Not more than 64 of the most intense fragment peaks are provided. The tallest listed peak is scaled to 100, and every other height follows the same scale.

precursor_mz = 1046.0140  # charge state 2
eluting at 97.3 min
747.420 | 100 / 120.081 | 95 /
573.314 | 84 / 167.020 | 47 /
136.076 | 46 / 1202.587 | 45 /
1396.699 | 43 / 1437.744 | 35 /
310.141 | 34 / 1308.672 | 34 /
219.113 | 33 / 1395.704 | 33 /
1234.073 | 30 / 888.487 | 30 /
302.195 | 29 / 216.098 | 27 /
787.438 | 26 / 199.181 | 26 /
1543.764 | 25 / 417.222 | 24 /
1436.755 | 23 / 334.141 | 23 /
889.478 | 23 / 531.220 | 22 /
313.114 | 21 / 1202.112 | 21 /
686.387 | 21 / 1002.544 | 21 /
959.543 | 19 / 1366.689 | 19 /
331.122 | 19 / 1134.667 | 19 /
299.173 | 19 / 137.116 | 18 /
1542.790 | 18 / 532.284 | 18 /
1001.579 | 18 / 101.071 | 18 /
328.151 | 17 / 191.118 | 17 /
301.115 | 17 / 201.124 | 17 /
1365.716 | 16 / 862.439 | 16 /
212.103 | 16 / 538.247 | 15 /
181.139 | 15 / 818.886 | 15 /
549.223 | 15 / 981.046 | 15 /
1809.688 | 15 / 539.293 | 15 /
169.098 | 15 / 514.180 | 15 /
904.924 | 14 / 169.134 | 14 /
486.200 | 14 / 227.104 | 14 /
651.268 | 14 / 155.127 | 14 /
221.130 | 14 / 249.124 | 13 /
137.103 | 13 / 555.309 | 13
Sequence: FADNTFSGSYITTIGVDFK[+8.0142] (confidence 0.99)
Modified residues: a heavy SILAC label on K19
Mass error: +2.2 ppm
Intensity explained: 45%
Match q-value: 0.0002
From protein: Ras-related protein Rab-35 (RAB35, Q15286)
Protein positions: 28-46
Organism: Homo sapiens
Order not shown by the fragments: F1-A2, N4-T5, G8-Y10, G15-V16
Marked peaks: 120.081 F immonium, 136.076 Y immonium, 137.116 y1-18, 155.127 y1, 191.118 a2, 219.113 b2, 301.115 internal ADN, 302.195 y2, 313.114 internal DNT-18, 331.122 internal DNT, 334.141 b3, 417.222 y3, 531.220 b5-18, 549.223 b5, 555.309 y5-18, 573.314 y5, 686.387 y6, 787.438 y7, 888.487 y8, 1001.579 y9, 1308.672 y12, 1395.704 y13, 1396.699 y13 M+1, 1542.790 y14

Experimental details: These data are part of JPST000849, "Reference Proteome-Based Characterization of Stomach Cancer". Sample source (organism): Homo sapiens. Quantitative proteomic characterization of stomach (gastric) cancer cell lines using a SILAC-labelled reference proteome as an internal standard. Several gastric cancer cell lines (SNU-1, SNU-5, SNU-16, MKN-45, MKN-74) were analysed with replicates and peptide fractionation. Conditions of this sample: strain: SNU-1; material: cells; health: stomach cancer; fraction: fraction 7. Enzyme: trypsin. Spectra were recorded on Q Exactive using HCD fragmentation.